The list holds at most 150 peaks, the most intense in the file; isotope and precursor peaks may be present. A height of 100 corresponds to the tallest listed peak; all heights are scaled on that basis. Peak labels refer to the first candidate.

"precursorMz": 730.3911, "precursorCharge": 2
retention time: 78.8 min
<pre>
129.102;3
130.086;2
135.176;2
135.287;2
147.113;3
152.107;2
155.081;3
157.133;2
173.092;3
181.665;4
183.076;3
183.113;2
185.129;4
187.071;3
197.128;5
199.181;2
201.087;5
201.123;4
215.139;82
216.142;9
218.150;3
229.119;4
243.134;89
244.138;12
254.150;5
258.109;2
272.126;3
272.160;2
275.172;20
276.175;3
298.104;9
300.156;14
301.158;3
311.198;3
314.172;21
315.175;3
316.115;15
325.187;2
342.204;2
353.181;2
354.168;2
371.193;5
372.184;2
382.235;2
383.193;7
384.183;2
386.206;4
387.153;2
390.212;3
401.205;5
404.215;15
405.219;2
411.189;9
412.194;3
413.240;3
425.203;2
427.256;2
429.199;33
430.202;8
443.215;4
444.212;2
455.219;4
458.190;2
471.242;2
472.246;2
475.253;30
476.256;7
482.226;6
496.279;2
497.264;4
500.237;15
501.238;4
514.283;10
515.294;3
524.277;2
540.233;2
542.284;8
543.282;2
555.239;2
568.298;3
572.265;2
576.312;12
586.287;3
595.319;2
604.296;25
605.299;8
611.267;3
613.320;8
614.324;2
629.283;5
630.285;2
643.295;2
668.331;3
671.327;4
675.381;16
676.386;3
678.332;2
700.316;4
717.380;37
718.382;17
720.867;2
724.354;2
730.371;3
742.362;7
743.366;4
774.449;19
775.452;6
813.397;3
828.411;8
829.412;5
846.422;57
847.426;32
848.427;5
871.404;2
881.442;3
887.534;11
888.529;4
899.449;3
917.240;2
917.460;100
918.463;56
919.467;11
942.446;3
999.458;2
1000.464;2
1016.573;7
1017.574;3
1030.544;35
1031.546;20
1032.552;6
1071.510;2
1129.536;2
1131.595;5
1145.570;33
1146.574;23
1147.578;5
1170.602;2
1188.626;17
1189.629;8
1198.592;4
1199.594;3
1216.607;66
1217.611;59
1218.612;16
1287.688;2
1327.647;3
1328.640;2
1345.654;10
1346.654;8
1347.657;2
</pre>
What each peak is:
| m/z | ion |
|---|---|
| 390.21 | y3 |
| 576.31 | y5 |
| 675.38 | y6 |
| 774.45 | y7 |
| 887.53 | y8 |
| 1016.57 | y9 |
| 1131.60 | y10 |
| 1188.63 | y11 |
| 1287.69 | y12 |
| 173.09 | b2 |
| 272.16 | b3 |
| 444.21 | b5 |
| 472.25 | y4-NH3 |
| 1170.60 | y11-H2O |
| 155.08 | b2-H2O |
| 254.15 | b3-H2O |
| 555.24 | b6-H2O |
| 668.33 | b7-H2O |
| 676.39 | y6 13C |
| 775.45 | y7 13C |
| 1017.57 | y9 13C |
| 1189.63 | y11 13C |
Top candidate: ATVGDEIVVSVTNR
Confidence in the match: very likely
PTMs: none
Chemical formula: C61H106N18O23
Theoretical neutral mass: 1458.7678 Da
Mass error: -0.1 ppm
Share of listed intensity explained: 9%
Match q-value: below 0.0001
Protein match: Multicopper oxidase MmcO (mmcO, I6WZK7)
Organism: Mycobacterium tuberculosis
Precursor neutral mass: 1458.768 Da
Probable co-eluting peptide: LEADLAELEAEGAK, 2+, precursor 729.87. Ions: y1 147.11, y2 218.15, b2 243.13, y3 275.17, b3 314.17, y4 404.22, b4 429.20, y5 475.25, b5 542.28, y6 604.30, b6 613.32, y7 717.38, b7 742.36, y8 846.42, y9 917.46, y10 1030.54, y11 1145.57, y12 1216.61, y13 1345.65

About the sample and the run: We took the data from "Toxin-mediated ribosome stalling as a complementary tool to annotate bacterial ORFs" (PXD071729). Organism: Mycobacterium tuberculosis H37Rv. Protease used: trypsin. The mass spectrometer was Orbitrap Eclipse.